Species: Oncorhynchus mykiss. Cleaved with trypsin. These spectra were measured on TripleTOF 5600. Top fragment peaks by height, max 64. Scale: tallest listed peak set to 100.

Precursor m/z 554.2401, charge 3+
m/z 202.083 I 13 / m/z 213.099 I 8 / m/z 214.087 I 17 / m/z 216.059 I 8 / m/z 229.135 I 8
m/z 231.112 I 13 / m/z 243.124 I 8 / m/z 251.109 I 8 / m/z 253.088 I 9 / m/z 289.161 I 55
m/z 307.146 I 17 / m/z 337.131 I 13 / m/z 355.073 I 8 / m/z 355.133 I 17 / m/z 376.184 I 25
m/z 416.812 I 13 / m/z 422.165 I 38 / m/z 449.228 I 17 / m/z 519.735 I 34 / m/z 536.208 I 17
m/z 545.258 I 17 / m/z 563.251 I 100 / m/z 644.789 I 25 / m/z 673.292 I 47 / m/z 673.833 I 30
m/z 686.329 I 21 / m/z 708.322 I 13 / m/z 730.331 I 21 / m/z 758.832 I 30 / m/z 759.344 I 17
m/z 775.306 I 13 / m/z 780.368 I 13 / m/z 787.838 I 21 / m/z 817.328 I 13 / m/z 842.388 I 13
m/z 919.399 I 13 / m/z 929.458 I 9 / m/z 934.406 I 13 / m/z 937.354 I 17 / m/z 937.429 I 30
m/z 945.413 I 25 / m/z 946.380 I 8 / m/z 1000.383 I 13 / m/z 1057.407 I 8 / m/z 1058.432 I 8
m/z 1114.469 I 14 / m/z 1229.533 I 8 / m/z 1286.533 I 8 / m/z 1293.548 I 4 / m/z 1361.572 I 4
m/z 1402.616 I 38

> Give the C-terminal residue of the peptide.
It is arginine (R).

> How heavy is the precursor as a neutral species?
Subtract 1.00728 from the m/z and multiply the result by 3: 1659.698 Da.

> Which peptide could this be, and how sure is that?
SGGGGGYSSGGGGYRDNR, secure, 99%

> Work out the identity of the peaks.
{"b3+": 202.083, "y2+": 289.161, "b6-H2O+": 355.133, "y10++": 519.735, "b7+": 536.208, "y11++": 563.251, "y12++": 644.789, "y13++": 673.292, "y15++": 730.331, "y16++": 758.832, "y6+": 780.368, "y9-NH3+": 934.406, "y14+": 1402.616}